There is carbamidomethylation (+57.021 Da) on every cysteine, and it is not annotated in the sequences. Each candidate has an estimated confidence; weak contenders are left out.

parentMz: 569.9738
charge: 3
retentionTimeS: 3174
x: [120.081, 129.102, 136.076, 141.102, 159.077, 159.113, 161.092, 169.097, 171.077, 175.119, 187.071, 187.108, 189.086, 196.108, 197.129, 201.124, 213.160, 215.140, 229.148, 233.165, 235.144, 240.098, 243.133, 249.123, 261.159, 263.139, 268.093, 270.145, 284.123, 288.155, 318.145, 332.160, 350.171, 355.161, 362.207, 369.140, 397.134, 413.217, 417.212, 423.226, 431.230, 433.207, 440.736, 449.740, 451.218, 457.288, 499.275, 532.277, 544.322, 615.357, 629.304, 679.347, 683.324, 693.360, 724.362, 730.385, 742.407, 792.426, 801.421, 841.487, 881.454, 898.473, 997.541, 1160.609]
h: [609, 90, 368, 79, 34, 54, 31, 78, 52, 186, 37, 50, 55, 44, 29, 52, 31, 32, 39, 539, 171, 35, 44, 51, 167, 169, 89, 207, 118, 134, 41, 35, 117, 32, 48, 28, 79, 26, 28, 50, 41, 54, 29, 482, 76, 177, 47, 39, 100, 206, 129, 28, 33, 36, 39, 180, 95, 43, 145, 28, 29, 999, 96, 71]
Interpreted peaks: 120.081 [F immonium] | 136.076 [Y immonium] | 141.102 [internal-PA-CO] | 159.077 [internal-AS] | 159.113 [internal-SV-CO] | 161.092 [internal-TS-CO] | 169.097 [internal-PA] | 171.077 [internal-TS-H2O] | 175.119 [y1] | 187.071 [internal-AD] | 187.108 [internal-SV] | 189.086 [internal-TS] | 197.129 [internal-VP] | 229.148 [y4++] | 233.165 [a2] | 235.144 [internal-VY-CO] | 249.123 [internal-FT] | 261.159 [b2] | 263.139 [internal-VY] | 270.145 [internal-TSV-H2O] | 284.123 [internal-PAD] | 288.155 [internal-TSV] | 332.160 [internal-SVY-H2O] | 350.171 [internal-SVY] | 355.161 [internal-PADA] | 362.207 [b3] | 431.230 [b4-H2O] | 440.736 [y9-H2O++] | 449.740 [y9++] | 451.218 [internal-TSVY] | 457.288 [y4] | 499.275 [y10++] | 532.277 [y15+++] | 544.322 [y5] | 615.357 [y6] | 693.360 [b6-H2O] | 730.385 [y7] | 792.426 [b7-H2O] | 801.421 [y8] | 881.454 [y9-NH3] | 898.473 [y9] | 997.541 [y10] | 1160.609 [y11]
Ranking:
1. LFTSVYVPADASPGKR (99%)
Mods: none; Calculated monoisotopic mass: 1706.8992 Da; Explained intensity: 85%; Bonds covered: 12 of 15; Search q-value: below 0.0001; Order not shown by the fragments: S4-V5, P13-K15

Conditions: The sample originates from Myxococcus xanthus DK 1622. Conditions of this sample: strain: DK1622 derivative. Proteins were subjected to digestion with trypsin. Mass spectrometer used: Q Exactive.